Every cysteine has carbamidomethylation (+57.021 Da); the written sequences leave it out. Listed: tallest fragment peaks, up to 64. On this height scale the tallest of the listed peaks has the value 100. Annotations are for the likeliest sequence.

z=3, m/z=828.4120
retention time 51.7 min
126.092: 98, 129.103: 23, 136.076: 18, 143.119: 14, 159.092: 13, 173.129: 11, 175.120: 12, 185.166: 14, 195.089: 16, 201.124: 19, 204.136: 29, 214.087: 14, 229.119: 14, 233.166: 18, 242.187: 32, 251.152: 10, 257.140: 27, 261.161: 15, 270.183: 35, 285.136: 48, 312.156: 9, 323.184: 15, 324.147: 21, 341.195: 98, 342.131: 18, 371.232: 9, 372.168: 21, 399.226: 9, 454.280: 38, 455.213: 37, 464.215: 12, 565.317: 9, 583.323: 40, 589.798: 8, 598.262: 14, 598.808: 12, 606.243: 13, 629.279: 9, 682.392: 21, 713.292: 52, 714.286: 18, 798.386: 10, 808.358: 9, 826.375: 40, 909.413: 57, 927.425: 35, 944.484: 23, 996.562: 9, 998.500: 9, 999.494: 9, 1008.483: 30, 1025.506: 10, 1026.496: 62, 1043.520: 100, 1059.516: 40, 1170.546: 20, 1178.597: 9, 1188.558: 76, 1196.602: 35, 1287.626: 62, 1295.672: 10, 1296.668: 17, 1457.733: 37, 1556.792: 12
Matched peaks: y2+ +GK 204.14, y3+ +H 341.20, y4+ +I 454.28, y5+ +E 583.32, y6+ +V 682.39, y8+ +DF 944.48, y9+ +D 1059.52, y12+ +K(carb)VQ 1457.73, b2+ +HF 285.14, b3+ +S 372.17, b5+ +PE 598.26, b6+ +D 713.29, b7+ +L 826.38, b8+ +T 927.43, b8++ 464.22, b9+ +V 1026.50, b11+ +K(carb)V 1296.67, y1-H2O+ 129.10, y3-H2O+ 323.18, y5-H2O+ 565.32, y10-NH3+ 1170.55, y17-NH3++ 999.49, b7-H2O+ 808.36, b8-H2O+ 909.41, b8-H2O++ 455.21, b9-H2O+ 1008.48, a2+ 257.14, a7+ 798.39, a9+ 998.50, TV-CO internal 173.13, HG internal 195.09, TV internal 201.12, DL internal 229.12, IH internal 251.15, PED internal 342.13
Best match: HFSPEDLTVK(carb)VQDDFVEIHGK - highly likely
Molecular formula: C111H167N29O36
Calculated mass: 2482.2129 Da
Matched intensity: 58%
Residues the ladder does not order: H1-F2, P4-E5, K10-V11, D14-F15, G20-K21

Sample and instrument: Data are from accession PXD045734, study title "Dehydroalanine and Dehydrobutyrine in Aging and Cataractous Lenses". Sample species: Homo sapiens. Recorded for this sample: material: lens fiber cells; extract: urea-insoluble fraction; lens region: inner nucleus. The protease used was trypsin. Instrument: Q Exactive, HCD.